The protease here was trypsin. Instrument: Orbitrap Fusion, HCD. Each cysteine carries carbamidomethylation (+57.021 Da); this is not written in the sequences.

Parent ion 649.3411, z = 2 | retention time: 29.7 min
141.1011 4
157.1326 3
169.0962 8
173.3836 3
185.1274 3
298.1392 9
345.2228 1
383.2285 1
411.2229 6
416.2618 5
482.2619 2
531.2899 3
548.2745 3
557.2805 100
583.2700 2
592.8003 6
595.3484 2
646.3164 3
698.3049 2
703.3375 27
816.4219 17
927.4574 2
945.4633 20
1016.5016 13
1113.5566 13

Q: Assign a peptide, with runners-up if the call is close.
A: LAPAQ(deam)LGDDAGLR
Probability: 99%

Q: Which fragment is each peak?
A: y11(2+) (557.2805); y7 (703.3375); y9 (945.4633); y8 (816.4219); y11 (1113.5566); y10 (1016.5016); internal PAQ(deam) (298.1392); internal AP (169.0962); internal PAQ(deam)L (411.2229); y12(2+) (592.8003); y4 (416.2618); internal AP-CO (141.1011); a2 (157.1326); y5 (531.2899); b2 (185.1274); y6 (646.3164); y11-H2O(2+) (548.2745); b5 (482.2619); internal PAQ(deam)LGD (583.2700); y9-H2O (927.4574); b6 (595.3484); y3 (345.2228)

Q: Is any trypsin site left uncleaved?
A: None were missed.

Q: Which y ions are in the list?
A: y3, y4, y5, y6, y7, y8, y9, y10, y11 and y12.

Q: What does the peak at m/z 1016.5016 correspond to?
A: m/z 1016.5016: y10, the last 10 residues (AQLGDDAGLR), charge 1+.

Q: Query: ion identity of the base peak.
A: m/z 557.2805, ion y11(2+), the last 11 residues (PAQLGDDAGLR), charge 2+.